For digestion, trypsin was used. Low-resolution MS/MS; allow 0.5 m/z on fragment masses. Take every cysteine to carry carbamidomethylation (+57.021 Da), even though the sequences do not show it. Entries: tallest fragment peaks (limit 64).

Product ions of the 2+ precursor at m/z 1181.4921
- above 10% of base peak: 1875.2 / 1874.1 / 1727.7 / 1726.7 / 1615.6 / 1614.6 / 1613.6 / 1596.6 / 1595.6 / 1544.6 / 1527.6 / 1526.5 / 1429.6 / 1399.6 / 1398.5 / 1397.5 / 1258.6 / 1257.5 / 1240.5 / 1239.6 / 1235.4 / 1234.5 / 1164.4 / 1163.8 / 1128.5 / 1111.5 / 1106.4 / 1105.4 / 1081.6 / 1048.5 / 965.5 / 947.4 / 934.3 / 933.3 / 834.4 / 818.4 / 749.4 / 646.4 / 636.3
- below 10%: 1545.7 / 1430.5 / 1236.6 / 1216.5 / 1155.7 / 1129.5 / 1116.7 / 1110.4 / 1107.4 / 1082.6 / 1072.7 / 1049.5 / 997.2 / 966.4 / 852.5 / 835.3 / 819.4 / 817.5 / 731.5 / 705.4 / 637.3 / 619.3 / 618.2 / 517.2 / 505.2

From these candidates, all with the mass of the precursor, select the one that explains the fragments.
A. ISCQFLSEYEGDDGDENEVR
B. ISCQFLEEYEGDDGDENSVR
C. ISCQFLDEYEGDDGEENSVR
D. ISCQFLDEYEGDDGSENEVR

Best fit: A

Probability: 99%
Fragment matches: y10+ (1105.4) | y14+ (1613.6) | y12+ (1397.5) | y14+ iso1 (1614.6) | y12+ iso1 (1398.5) | y7+ (818.4) | y10+ iso1 (1106.4) | y11+ (1234.5) | y15+ (1726.7) | y18++ (1081.6) | y8+ (933.3) | y11+ iso1 (1235.4) | y13+ (1526.5) | b13+ (1544.6) | b10+ (1257.5) | y15+ iso1 (1727.7) | b9+ (1128.5) | b5+ (636.3) | b6+ (749.4) | y8+ iso1 (934.3) | b8+ (965.5) | y5+ (646.4) | y9+ (1048.5) | b12+ (1429.6) | b10+ iso1 (1258.6) | b10-H2O+ (1239.6) | b8-H2O+ (947.4) | y14-H2O+ (1595.6) | b9-NH3+ (1111.5) | b9-H2O+ (1110.4) | b5-H2O+ (618.2) | y11-H2O+ (1216.5) | b8+ iso1 (966.4) | b5+ iso1 (637.3) | b12+ iso1 (1430.5) | b6-H2O+ (731.5) | b9+ iso1 (1129.5) | b13+ iso1 (1545.7) | y4+ (517.2) | y9+ iso1 (1049.5)